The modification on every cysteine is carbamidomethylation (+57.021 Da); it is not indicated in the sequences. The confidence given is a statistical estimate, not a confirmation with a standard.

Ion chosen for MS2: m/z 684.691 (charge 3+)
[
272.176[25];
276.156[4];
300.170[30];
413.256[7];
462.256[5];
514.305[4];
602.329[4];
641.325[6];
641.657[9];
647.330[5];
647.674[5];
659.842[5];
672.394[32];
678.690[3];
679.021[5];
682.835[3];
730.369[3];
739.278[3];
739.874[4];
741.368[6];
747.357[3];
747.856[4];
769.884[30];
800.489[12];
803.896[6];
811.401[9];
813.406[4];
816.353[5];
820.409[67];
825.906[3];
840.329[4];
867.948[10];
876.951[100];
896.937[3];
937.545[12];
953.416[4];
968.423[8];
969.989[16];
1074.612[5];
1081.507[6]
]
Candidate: LWLTGYDEHHKPLSVEK 99%
Molecular formula: C95H142N24O27 | Calculated mass: 2051.0476 Da | Cleavages seen: 13 of 16 | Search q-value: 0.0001 | Observed mass: 2051.051 Da
Assignments:
[
272.176[25] <a2>;
276.156[4] <y2>;
300.170[30] <b2>;
413.256[7] <b3>;
462.256[5] <y4>;
514.305[4] <b4>;
602.329[4] <y10++>;
641.325[6] <?>;
641.657[9] <?>;
647.330[5] <?>;
647.674[5] <?>;
659.842[5] <y11++>;
672.394[32] <y6>;
678.690[3] <precursor-H2O+++>;
679.021[5] <precursor-NH3+++>;
682.835[3] <?>;
730.369[3] <?>;
739.278[3] <?>;
739.874[4] <?>;
741.368[6] <y12++>;
747.357[3] <?>;
747.856[4] <?>;
769.884[30] <y13++>;
800.489[12] <y7>;
803.896[6] <?>;
811.401[9] <y14-H2O++>;
813.406[4] <?>;
816.353[5] <?>;
820.409[67] <y14++>;
825.906[3] <?>;
840.329[4] <?>;
867.948[10] <y15-H2O++>;
876.951[100] <y15++>;
896.937[3] <?>;
937.545[12] <y8>;
953.416[4] <?>;
968.423[8] <?>;
969.989[16] <y16++>;
1074.612[5] <y9>;
1081.507[6] <?>
]

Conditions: Organism: Adineta vaga. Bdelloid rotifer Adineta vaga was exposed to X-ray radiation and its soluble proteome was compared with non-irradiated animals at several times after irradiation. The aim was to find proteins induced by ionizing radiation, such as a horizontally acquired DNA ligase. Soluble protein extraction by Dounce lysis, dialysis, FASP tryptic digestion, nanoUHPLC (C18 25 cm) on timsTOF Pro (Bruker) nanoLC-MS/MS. Conditions of this sample: material: whole animal soluble protein extract. Proteolysis: trypsin. Which instrument? timsTOF Pro.